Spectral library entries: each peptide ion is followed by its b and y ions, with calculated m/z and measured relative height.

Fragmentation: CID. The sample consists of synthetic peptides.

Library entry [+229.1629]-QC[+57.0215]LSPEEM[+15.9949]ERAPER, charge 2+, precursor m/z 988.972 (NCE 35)
472.251 50 y4
628.353 50 y5
718.376 50 b4
901.916 100 b13^2
944.471 100 b6
1073.513 50 b7

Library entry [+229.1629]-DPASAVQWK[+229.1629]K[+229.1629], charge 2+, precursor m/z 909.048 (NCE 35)
345.197 8 b1
376.276 3 y1
513.287 1 b3
573.874 1 y5^2
600.319 2 b4
652.908 4 y7^2
671.356 3 b5
721.414 4 b9^2
733.534 5 y2
736.953 100 y9^2
770.425 4 b6
898.483 2 b7
919.613 5 y3
1047.672 6 y4
1084.562 2 b8
1146.740 4 y5
1217.777 2 y6
1304.809 2 y7
1441.820 3 b9
1472.899 15 y9

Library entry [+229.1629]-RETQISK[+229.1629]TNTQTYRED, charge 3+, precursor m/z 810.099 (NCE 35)
386.271 29 b1
616.362 14 b3
651.401 29 b7^2
683.299 29 y5
742.881 57 y10^2
744.420 57 b4
758.946 57 b9^2
786.397 43 y11^2
873.499 43 b11^2
906.968 14 y13^2
912.406 29 y7
924.023 29 b12^2
957.492 29 y14^2
1005.555 29 b13^2
1022.013 29 y15^2
1026.449 14 y8
1127.496 100 y9
1301.794 43 b7

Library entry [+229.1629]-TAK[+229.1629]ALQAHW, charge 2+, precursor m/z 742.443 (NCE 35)
331.218 3 b1
342.156 12 y2
402.255 3 b2
413.193 5 y3
415.779 4 b4^2
472.321 6 b5^2
536.350 45 b6^2
541.252 3 y4
571.869 84 b7^2
577.338 2 y8^2
640.398 100 b8^2
654.336 6 y5
725.373 10 y6
759.513 7 b3
830.550 8 b4
943.634 14 b5
1071.693 22 b6
1082.631 3 y7
1142.730 34 b7
1153.668 5 y8

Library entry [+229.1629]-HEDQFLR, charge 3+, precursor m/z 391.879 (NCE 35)
175.119 15 y1
184.118 9 b1^2
218.139 1 y3^2
248.639 37 b2^2
282.169 6 y4^2
288.203 24 y2
306.153 100 b3^2
339.682 15 y5^2
367.229 56 b1
370.182 77 b4^2
404.203 2 y6^2
435.271 49 y3
443.716 12 b5^2
496.272 15 b2
500.258 6 b6^2
563.330 33 y4
611.299 12 b3
678.357 10 y5
739.357 3 b4
807.400 2 y6

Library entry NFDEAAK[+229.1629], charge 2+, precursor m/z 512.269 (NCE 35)
262.119 34 b2
376.276 100 y1
377.146 27 b3
381.713 3 y5^2
447.313 95 y2
455.248 8 y6^2
506.188 37 b4
518.350 41 y3
577.225 52 b5
647.393 25 y4
648.262 48 b6
762.419 61 y5

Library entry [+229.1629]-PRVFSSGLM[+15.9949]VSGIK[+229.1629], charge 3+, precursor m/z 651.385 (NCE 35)
365.234 3 b4^2
376.276 38 y1
408.750 3 b5^2
440.262 3 y6^2
452.266 1 b6^2
480.777 8 b7^2
483.324 1 b2
489.360 16 y2
496.804 1 y7^2
525.315 1 y8^2
537.319 32 b8^2
546.381 44 y3
568.831 3 y9^2
582.393 3 b3
610.837 100 b9^2
612.347 22 y10^2
633.413 81 y4
660.371 21 b10^2
685.881 3 y11^2
703.887 38 b11^2
729.461 3 b4
732.482 42 y5
735.415 1 y12^2
788.940 19 b13^2
813.466 1 y13^2
816.493 11 b5
879.517 4 y6
903.525 3 b6
960.546 4 b7
1073.630 12 b8
1220.666 3 b9

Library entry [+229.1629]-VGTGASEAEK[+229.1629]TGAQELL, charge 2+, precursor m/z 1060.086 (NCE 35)
329.239 3 b1
386.260 2 b2
487.308 3 b3
544.329 3 b4
615.366 4 b5
694.893 7 b10^2
702.398 3 b6
731.393 2 y7
745.417 7 b11^2
773.927 11 b12^2
809.446 16 b13^2
831.441 11 b7
873.475 33 b14^2
902.478 5 b8
937.997 100 b15^2
994.539 44 b16^2
1031.521 11 b9
1088.651 11 y8
1217.694 4 y9
1288.731 9 y10
1388.779 5 b10
1417.774 3 y11
1489.826 1 b11
1504.806 5 y12
1546.848 2 b12
1575.843 2 y13
1617.885 1 b13
1632.864 4 y14
1790.933 6 y16

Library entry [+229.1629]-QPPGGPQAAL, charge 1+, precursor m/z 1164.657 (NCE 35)
666.377 2 b5
710.383 4 y8
807.436 100 y9
891.489 3 b7
962.526 6 b8
1033.563 10 b9